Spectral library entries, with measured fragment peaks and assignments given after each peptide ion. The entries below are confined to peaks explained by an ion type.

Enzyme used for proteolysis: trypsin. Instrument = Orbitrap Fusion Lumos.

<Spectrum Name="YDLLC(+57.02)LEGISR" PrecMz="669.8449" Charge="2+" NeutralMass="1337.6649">
<masses>136.076 173.129 175.119 199.181 201.124 227.176 229.120 251.103 279.098 392.185 432.256 561.301 674.384 834.415 947.503 1060.578 1175.611</masses>
<heights>63 9 24 22 9 18 10 30 51 18 18 24 33 100 52 21 16</heights>
<label>"imm. Y" "IS-CO internal" "y1" "LL-CO internal" "IS internal" "LL internal" "DL internal" "a2" "b2" "b3" "y4" "y5" "y6" "y7" "y8" "y9" "y10"</label>
</Spectrum>
Match confidence: very high, 99%

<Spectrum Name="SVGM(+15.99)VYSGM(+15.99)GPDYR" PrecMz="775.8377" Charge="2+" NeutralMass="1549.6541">
<masses>136.076 159.113 175.119 187.107 205.064 244.129 304.132 338.183 373.156 391.165 426.237 462.239 490.233 550.263 607.286 747.342 811.337 834.372 898.374 997.437 1061.433 1096.507 1160.497 1243.542 1300.554</masses>
<heights>15 46 22 16 65 55 26 100 12 39 10 11 11 9 22 28 29 50 58 80 78 38 27 11 17</heights>
<label>"imm. Y" "a2" "y1" "b2" "GM(+15.99) internal" "b3" "VGM(+15.99) internal" "y2" "b4-H2O" "b4" "b5-CH4SO" "a5" "b5" "y4" "y5" "y7-CH4SO" "y7" "y8-CH4SO" "y8" "y9-CH4SO" "y9" "y10-CH4SO" "y10" "y11-CH4SO" "y12-CH4SO"</label>
</Spectrum>
Match confidence: very high, 99%

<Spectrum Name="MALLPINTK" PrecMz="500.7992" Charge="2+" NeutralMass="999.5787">
<masses>104.053 129.102 130.087 147.113 175.090 183.150 203.085 211.145 248.161 286.675 316.170 325.188 362.205 426.236 572.342 685.426 798.509 869.543</masses>
<heights>21 25 9 19 35 8 54 7 11 9 33 14 22 7 100 24 20 16</heights>
<label>"imm. M" "y1-H2O" "y1-NH3" "y1" "a2" "LP-CO internal" "b2" "LP internal" "y2" "y5^2+" "b3" "PIN internal" "y3" "PINT internal" "y5" "y6" "y7" "y8"</label>
</Spectrum>
Match confidence: very high, 99%

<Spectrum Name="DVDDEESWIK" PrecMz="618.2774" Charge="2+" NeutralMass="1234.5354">
<masses>129.103 130.087 147.113 187.108 215.103 260.198 446.278 533.309 662.352 791.396 906.420 1003.438 1021.448</masses>
<heights>8 4 11 100 14 6 5 10 9 10 13 5 48</heights>
<label>"y1-H2O" "y1-NH3" "y1" "a2" "b2" "y2" "y3" "y4" "y5" "y6" "y7" "y8-H2O" "y8"</label>
</Spectrum>
Match confidence: very high, 99%